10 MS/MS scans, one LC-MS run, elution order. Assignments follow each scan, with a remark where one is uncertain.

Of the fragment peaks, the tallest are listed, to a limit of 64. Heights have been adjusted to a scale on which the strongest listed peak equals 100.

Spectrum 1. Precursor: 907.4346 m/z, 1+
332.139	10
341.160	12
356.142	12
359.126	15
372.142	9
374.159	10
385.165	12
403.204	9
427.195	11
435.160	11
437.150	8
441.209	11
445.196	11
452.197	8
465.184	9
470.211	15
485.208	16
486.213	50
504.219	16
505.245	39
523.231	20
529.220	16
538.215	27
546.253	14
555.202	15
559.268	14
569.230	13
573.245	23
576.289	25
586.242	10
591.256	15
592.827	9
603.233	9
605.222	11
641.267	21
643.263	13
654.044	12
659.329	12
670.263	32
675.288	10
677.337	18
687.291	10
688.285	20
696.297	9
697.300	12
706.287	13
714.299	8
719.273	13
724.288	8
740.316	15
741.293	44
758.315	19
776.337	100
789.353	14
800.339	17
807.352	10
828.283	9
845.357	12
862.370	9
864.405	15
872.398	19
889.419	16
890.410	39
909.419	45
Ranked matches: {"TETATSNAL": "99%"}
Assigned peaks:
332.139	10	b(3)
341.160	12	?
356.142	12	?
359.126	15	?
372.142	9	?
374.159	10	ATSN internal
385.165	12	b(4)-H2O
403.204	9	?
427.195	11	?
435.160	11	?
437.150	8	?
441.209	11	?
445.196	11	?
452.197	8	?
465.184	9	?
470.211	15	?
485.208	16	?
486.213	50	b(5)-H2O
504.219	16	b(5)
505.245	39	y(5)
523.231	20	?
529.220	16	?
538.215	27	?
546.253	14	?
555.202	15	?
559.268	14	y(6)-NH3
569.230	13	?
573.245	23	b(6)-H2O
576.289	25	y(6)
586.242	10	?
591.256	15	b(6)
592.827	9	?
603.233	9	?
605.222	11	?
641.267	21	?
643.263	13	?
654.044	12	?
659.329	12	y(7)-H2O
670.263	32	?
675.288	10	?
677.337	18	y(7)
687.291	10	b(7)-H2O
688.285	20	b(7)-NH3
696.297	9	?
697.300	12	?
706.287	13	?
714.299	8	?
719.273	13	?
724.288	8	?
740.316	15	?
741.293	44	?
758.315	19	b(8)-H2O
776.337	100	b(8)
789.353	14	y(8)-NH3
800.339	17	?
807.352	10	?
828.283	9	?
845.357	12	?
862.370	9	?
864.405	15	?
872.398	19	?
889.419	16	p-H2O
890.410	39	p-NH3
909.419	45	?

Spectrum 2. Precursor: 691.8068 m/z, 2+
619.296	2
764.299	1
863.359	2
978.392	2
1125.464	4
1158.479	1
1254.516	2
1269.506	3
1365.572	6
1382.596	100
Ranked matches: {"KEFDEDSEDRL": "90%"}
Assigned peaks:
619.296	2	y(5)
764.299	1	b(6)
863.359	2	y(7)
978.392	2	y(8)
1125.464	4	y(9)
1158.479	1	?
1254.516	2	y(10)
1269.506	3	?
1365.572	6	?
1382.596	100	p

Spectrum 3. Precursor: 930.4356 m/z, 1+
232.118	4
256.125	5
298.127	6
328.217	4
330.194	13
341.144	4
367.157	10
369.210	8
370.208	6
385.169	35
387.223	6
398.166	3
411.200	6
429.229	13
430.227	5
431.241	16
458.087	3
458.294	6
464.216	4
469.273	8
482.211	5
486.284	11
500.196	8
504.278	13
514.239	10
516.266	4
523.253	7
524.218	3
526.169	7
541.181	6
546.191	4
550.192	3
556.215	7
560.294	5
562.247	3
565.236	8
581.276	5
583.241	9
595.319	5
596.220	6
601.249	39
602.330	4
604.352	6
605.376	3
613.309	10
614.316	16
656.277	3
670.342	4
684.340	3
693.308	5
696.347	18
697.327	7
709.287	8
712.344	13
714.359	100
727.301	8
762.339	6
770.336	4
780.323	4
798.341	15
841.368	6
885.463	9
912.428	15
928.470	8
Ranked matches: {"SEPGETPTL": "99%"}
Assigned peaks:
232.118	4	?
256.125	5	?
298.127	6	?
328.217	4	?
330.194	13	y(3)
341.144	4	?
367.157	10	?
369.210	8	?
370.208	6	?
385.169	35	PGET internal
387.223	6	?
398.166	3	?
411.200	6	?
429.229	13	?
430.227	5	?
431.241	16	y(4)
458.087	3	?
458.294	6	?
464.216	4	?
469.273	8	?
482.211	5	?
486.284	11	?
500.196	8	b(5)
504.278	13	?
514.239	10	?
516.266	4	?
523.253	7	?
524.218	3	?
526.169	7	?
541.181	6	?
546.191	4	?
550.192	3	?
556.215	7	?
560.294	5	y(5)
562.247	3	?
565.236	8	?
581.276	5	?
583.241	9	b(6)-H2O
595.319	5	?
596.220	6	?
601.249	39	b(6)
602.330	4	?
604.352	6	?
605.376	3	?
613.309	10	?
614.316	16	?
656.277	3	?
670.342	4	?
684.340	3	?
693.308	5	?
696.347	18	y(7)-H2O
697.327	7	?
709.287	8	?
712.344	13	?
714.359	100	y(7)
727.301	8	?
762.339	6	?
770.336	4	?
780.323	4	?
798.341	15	?
841.368	6	?
885.463	9	?
912.428	15	p-H2O
928.470	8	?

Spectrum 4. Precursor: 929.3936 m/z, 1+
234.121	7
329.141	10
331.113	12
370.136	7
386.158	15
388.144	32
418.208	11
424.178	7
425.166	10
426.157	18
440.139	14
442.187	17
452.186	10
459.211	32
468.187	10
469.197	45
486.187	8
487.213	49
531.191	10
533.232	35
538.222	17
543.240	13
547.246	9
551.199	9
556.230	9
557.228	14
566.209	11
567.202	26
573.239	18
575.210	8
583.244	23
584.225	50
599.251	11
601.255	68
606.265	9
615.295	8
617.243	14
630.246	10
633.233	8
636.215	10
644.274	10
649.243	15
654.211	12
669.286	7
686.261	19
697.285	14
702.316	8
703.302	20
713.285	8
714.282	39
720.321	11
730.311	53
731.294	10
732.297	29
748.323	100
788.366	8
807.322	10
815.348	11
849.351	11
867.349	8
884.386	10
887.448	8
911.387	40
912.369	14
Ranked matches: {"NTDGVNFY": "99%"}
Assigned peaks:
234.121	7	?
329.141	10	y(2)
331.113	12	b(3)
370.136	7	b(4)-H2O
386.158	15	DGVN internal
388.144	32	b(4)
418.208	11	GVNF internal
424.178	7	?
425.166	10	?
426.157	18	?
440.139	14	?
442.187	17	?
452.186	10	?
459.211	32	a(5)
468.187	10	?
469.197	45	b(5)-H2O
486.187	8	?
487.213	49	b(5)
531.191	10	?
533.232	35	?
538.222	17	?
543.240	13	?
547.246	9	?
551.199	9	?
556.230	9	?
557.228	14	?
566.209	11	?
567.202	26	?
573.239	18	?
575.210	8	?
583.244	23	b(6)-H2O
584.225	50	b(6)-NH3
599.251	11	?
601.255	68	b(6)
606.265	9	?
615.295	8	?
617.243	14	?
630.246	10	?
633.233	8	?
636.215	10	?
644.274	10	?
649.243	15	?
654.211	12	?
669.286	7	?
686.261	19	?
697.285	14	y(6)-NH3
702.316	8	?
703.302	20	?
713.285	8	?
714.282	39	y(6)
720.321	11	a(7)
730.311	53	b(7)-H2O
731.294	10	b(7)-NH3
732.297	29	?
748.323	100	b(7)
788.366	8	?
807.322	10	?
815.348	11	y(7)
849.351	11	?
867.349	8	?
884.386	10	?
887.448	8	?
911.387	40	p-H2O
912.369	14	p-NH3

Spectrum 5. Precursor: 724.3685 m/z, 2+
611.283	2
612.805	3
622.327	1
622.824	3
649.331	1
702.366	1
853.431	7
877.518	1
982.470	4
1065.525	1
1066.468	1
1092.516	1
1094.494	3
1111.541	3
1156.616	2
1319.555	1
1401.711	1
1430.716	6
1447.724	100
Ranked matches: {"(pyro)-QILQEKNRYSW": "90%"}
Assigned peaks:
611.283	2	y(4)
612.805	3	?
622.327	1	b(10)²⁺
622.824	3	?
649.331	1	?
702.366	1	?
853.431	7	y(6)
877.518	1	?
982.470	4	y(7)
1065.525	1	?
1066.468	1	?
1092.516	1	y(8)-H2O
1094.494	3	?
1111.541	3	?
1156.616	2	b(9)
1319.555	1	?
1401.711	1	?
1430.716	6	?
1447.724	100	p

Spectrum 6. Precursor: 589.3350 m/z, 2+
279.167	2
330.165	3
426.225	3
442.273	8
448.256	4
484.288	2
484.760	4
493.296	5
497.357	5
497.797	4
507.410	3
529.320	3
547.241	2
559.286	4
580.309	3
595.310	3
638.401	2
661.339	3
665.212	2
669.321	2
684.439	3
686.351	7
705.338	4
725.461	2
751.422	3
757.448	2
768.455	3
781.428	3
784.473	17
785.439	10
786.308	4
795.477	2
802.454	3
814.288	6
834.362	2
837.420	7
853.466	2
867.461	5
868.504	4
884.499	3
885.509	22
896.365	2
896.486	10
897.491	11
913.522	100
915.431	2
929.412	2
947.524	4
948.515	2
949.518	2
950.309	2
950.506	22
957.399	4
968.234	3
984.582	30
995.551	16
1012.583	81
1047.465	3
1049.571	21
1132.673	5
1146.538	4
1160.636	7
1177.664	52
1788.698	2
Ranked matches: {"KVIRWTEVF": "99%"}
Assigned peaks:
279.167	2	?
330.165	3	TEV internal
426.225	3	?
442.273	8	?
448.256	4	b(7)-H2O²⁺
484.288	2	?
484.760	4	?
493.296	5	?
497.357	5	b(4)
497.797	4	b(8)-H2O²⁺
507.410	3	?
529.320	3	?
547.241	2	?
559.286	4	?
580.309	3	?
595.310	3	?
638.401	2	?
661.339	3	?
665.212	2	?
669.321	2	?
684.439	3	?
686.351	7	?
705.338	4	?
725.461	2	?
751.422	3	?
757.448	2	?
768.455	3	?
781.428	3	?
784.473	17	b(6)
785.439	10	?
786.308	4	?
795.477	2	?
802.454	3	?
814.288	6	?
834.362	2	?
837.420	7	y(6)
853.466	2	?
867.461	5	?
868.504	4	?
884.499	3	?
885.509	22	?
896.365	2	?
896.486	10	b(7)-NH3
897.491	11	b(7)-NH3 13C
913.522	100	b(7)
915.431	2	?
929.412	2	?
947.524	4	?
948.515	2	?
949.518	2	?
950.309	2	?
950.506	22	y(7)
957.399	4	?
968.234	3	?
984.582	30	a(8)
995.551	16	b(8)-NH3
1012.583	81	b(8)
1047.465	3	?
1049.571	21	y(8)
1132.673	5	?
1146.538	4	?
1160.636	7	?
1177.664	52	p
1788.698	2	?

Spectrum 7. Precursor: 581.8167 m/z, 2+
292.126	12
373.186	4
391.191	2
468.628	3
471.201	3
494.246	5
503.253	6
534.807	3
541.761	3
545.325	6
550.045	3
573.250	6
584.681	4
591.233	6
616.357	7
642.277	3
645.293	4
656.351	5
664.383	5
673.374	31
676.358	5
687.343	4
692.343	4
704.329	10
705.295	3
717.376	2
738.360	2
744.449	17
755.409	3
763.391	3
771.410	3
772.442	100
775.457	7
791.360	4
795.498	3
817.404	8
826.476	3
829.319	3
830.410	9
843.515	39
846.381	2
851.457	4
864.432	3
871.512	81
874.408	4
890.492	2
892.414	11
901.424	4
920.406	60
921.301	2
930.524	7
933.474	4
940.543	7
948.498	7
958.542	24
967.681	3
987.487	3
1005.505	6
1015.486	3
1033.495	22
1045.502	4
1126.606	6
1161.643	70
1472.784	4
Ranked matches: {"RIFQAGVVSW": "99%"}
Assigned peaks:
292.126	12	y(2)
373.186	4	y(3)-H2O
391.191	2	y(3)
468.628	3	?
471.201	3	?
494.246	5	?
503.253	6	?
534.807	3	?
541.761	3	?
545.325	6	b(4)
550.045	3	?
573.250	6	?
584.681	4	?
591.233	6	?
616.357	7	b(5)
642.277	3	?
645.293	4	?
656.351	5	b(6)-NH3
664.383	5	?
673.374	31	b(6)
676.358	5	?
687.343	4	?
692.343	4	?
704.329	10	?
705.295	3	?
717.376	2	?
738.360	2	?
744.449	17	a(7)
755.409	3	b(7)-NH3
763.391	3	?
771.410	3	?
772.442	100	b(7)
775.457	7	?
791.360	4	?
795.498	3	?
817.404	8	?
826.476	3	?
829.319	3	?
830.410	9	?
843.515	39	a(8)
846.381	2	?
851.457	4	?
864.432	3	?
871.512	81	b(8)
874.408	4	?
890.492	2	?
892.414	11	?
901.424	4	?
920.406	60	?
921.301	2	?
930.524	7	?
933.474	4	?
940.543	7	b(9)-H2O
948.498	7	?
958.542	24	b(9)
967.681	3	?
987.487	3	?
1005.505	6	?
1015.486	3	?
1033.495	22	?
1045.502	4	?
1126.606	6	?
1161.643	70	?
1472.784	4	?

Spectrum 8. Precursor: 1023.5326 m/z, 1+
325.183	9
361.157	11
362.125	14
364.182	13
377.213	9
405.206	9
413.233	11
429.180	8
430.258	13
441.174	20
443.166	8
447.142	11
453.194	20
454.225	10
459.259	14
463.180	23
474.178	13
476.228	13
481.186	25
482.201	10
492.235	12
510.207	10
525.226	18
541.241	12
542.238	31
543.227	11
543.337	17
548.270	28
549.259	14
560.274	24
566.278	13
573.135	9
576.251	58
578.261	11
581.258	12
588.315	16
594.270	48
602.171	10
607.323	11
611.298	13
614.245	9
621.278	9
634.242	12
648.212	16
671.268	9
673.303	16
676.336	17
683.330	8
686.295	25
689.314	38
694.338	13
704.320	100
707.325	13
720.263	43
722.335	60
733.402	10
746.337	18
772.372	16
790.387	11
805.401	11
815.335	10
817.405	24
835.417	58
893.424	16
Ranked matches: {"DTYTIIQLG": "75%", "TESYIQLGL": "15%"}
Assigned peaks (top candidate):
325.183	9	?
361.157	11	?
362.125	14	?
364.182	13	?
377.213	9	?
405.206	9	?
413.233	11	y(4)-NH3
429.180	8	?
430.258	13	y(4)
441.174	20	?
443.166	8	?
447.142	11	?
453.194	20	a(4)
454.225	10	?
459.259	14	?
463.180	23	b(4)-H2O
474.178	13	?
476.228	13	?
481.186	25	b(4)
482.201	10	?
492.235	12	?
510.207	10	?
525.226	18	?
541.241	12	?
542.238	31	?
543.227	11	?
543.337	17	y(5)
548.270	28	?
549.259	14	?
560.274	24	?
566.278	13	a(5)
573.135	9	?
576.251	58	b(5)-H2O
578.261	11	?
581.258	12	?
588.315	16	?
594.270	48	b(5)
602.171	10	?
607.323	11	?
611.298	13	?
614.245	9	?
621.278	9	?
634.242	12	?
648.212	16	?
671.268	9	?
673.303	16	?
676.336	17	?
683.330	8	?
686.295	25	?
689.314	38	?
694.338	13	?
704.320	100	?
707.325	13	?
720.263	43	?
722.335	60	?
733.402	10	?
746.337	18	?
772.372	16	?
790.387	11	?
805.401	11	?
815.335	10	?
817.405	24	b(7)-H2O
835.417	58	b(7)
893.424	16	?

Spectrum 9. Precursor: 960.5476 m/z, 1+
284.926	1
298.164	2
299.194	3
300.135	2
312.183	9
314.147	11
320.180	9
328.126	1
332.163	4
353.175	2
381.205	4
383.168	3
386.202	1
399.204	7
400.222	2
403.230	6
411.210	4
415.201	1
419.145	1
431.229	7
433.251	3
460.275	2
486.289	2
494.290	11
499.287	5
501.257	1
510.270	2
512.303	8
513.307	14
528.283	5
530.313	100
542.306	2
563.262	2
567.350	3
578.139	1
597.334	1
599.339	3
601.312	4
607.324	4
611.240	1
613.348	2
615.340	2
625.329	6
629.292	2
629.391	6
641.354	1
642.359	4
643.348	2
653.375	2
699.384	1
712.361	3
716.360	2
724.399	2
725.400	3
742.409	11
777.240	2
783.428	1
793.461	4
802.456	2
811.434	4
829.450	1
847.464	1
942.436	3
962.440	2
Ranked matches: {"LSMVPITSL": "90%"}
Assigned peaks:
284.926	1	?
298.164	2	?
299.194	3	?
300.135	2	?
312.183	9	?
314.147	11	?
320.180	9	y(3)
328.126	1	?
332.163	4	b(3)
353.175	2	?
381.205	4	?
383.168	3	?
386.202	1	?
399.204	7	?
400.222	2	?
403.230	6	a(4)
411.210	4	?
415.201	1	SMVP internal
419.145	1	?
431.229	7	b(4)
433.251	3	y(4)
460.275	2	?
486.289	2	?
494.290	11	?
499.287	5	?
501.257	1	?
510.270	2	b(5)-H2O
512.303	8	y(5)-H2O
513.307	14	?
528.283	5	b(5)
530.313	100	y(5)
542.306	2	?
563.262	2	?
567.350	3	?
578.139	1	?
597.334	1	?
599.339	3	?
601.312	4	?
607.324	4	?
611.240	1	?
613.348	2	?
615.340	2	?
625.329	6	?
629.292	2	?
629.391	6	y(6)
641.354	1	b(6)
642.359	4	?
643.348	2	?
653.375	2	?
699.384	1	?
712.361	3	?
716.360	2	?
724.399	2	b(7)-H2O
725.400	3	?
742.409	11	b(7)
777.240	2	?
783.428	1	?
793.461	4	?
802.456	2	?
811.434	4	b(8)-H2O
829.450	1	b(8)
847.464	1	y(8)
942.436	3	?
962.440	2	?

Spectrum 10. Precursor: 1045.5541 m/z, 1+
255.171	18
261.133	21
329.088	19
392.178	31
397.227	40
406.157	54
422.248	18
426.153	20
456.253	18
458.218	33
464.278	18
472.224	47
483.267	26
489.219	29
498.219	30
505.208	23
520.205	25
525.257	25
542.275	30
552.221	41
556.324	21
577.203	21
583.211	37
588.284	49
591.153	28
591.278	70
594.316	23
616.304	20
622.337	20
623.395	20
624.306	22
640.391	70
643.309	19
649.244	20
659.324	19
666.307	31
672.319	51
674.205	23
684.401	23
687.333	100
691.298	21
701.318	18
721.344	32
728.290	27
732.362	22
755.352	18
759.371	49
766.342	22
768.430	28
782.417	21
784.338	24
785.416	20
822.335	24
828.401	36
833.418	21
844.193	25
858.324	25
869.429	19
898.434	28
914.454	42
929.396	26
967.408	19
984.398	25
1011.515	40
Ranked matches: {"FEEPLANLL": "99%"}
Assigned peaks:
255.171	18	?
261.133	21	?
329.088	19	?
392.178	31	?
397.227	40	?
406.157	54	b(3)
422.248	18	?
426.153	20	?
456.253	18	?
458.218	33	?
464.278	18	?
472.224	47	?
483.267	26	?
489.219	29	?
498.219	30	?
505.208	23	?
520.205	25	?
525.257	25	?
542.275	30	?
552.221	41	?
556.324	21	?
577.203	21	?
583.211	37	?
588.284	49	?
591.153	28	?
591.278	70	?
594.316	23	?
616.304	20	b(5)
622.337	20	?
623.395	20	?
624.306	22	?
640.391	70	y(6)
643.309	19	?
649.244	20	?
659.324	19	?
666.307	31	?
672.319	51	?
674.205	23	?
684.401	23	?
687.333	100	b(6)
691.298	21	?
701.318	18	?
721.344	32	?
728.290	27	?
732.362	22	?
755.352	18	?
759.371	49	?
766.342	22	?
768.430	28	?
782.417	21	?
784.338	24	b(7)-NH3
785.416	20	?
822.335	24	?
828.401	36	?
833.418	21	?
844.193	25	?
858.324	25	?
869.429	19	?
898.434	28	?
914.454	42	b(8)
929.396	26	?
967.408	19	?
984.398	25	?
1011.515	40	?

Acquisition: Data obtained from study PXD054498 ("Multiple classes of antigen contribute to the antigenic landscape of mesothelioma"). The origin of the sample is Homo sapiens. The study maps the HLA class I immunopeptidome of mesothelioma to find candidate vaccine antigens such as cancer-testis antigens, endogenous retrovirus peptides and modified peptides. This deposit holds four pleural effusion cell samples, one per patient with epithelioid mesothelioma, each analysed once; there is no control group. Sample conditions: material: pleural effusion cells; clinical group: epithelioid malignant pleural mesothelioma; extract: HLA class I peptides (W6/32 immunoprecipitation). Sample preparation did not include digestion with a protease. Measured on Bruker Daltonics timsTOF series.